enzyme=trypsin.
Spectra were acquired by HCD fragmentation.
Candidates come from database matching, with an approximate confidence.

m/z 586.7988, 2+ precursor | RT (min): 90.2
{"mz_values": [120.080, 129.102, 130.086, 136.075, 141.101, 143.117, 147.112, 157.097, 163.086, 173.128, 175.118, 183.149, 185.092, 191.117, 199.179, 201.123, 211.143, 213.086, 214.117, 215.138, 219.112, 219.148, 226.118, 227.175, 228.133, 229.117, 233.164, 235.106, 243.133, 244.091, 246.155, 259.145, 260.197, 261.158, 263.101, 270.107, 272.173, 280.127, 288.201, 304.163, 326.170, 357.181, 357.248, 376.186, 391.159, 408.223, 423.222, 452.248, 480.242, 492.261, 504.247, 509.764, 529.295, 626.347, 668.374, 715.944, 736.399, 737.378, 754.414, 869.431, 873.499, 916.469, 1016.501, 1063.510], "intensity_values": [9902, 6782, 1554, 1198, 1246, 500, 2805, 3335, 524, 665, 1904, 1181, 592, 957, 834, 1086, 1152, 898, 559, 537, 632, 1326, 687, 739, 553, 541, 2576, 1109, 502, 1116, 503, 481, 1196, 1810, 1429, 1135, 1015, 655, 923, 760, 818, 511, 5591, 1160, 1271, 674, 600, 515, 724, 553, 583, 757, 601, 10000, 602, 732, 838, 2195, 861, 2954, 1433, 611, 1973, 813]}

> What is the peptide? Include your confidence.
[Carbamyl]-LFDQPGDPLK [confident, 99%]

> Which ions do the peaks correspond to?
120.080 is imm. F, 129.102 is a1, 130.086 is y1-NH3, 147.112 is y1, 157.097 is b1, 183.149 is int PL-CO, 185.092 is int DP-CO, 211.143 is int PL, 213.086 is int DP, 226.118 is int QP, 235.106 is int FD-CO, 244.091 is int DQ, 260.197 is y2, 263.101 is int FD, 270.107 is int PGD, 304.163 is b2, 326.170 is int DPL, 357.248 is y3, 391.159 is int FDQ, 480.242 is int PGDPL, 529.295 is y5, 626.347 is y6, 736.399 is y7-H2O, 737.378 is y7-NH3, 869.431 is y8, 1016.501 is y9

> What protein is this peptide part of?
Small ribosomal subunit protein mS39 (PTCD3, Q96EY7), residues 378 to 387.

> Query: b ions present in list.
b1 and b2.

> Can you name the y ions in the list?
y1, y2, y3, y5, y6, y8 and y9.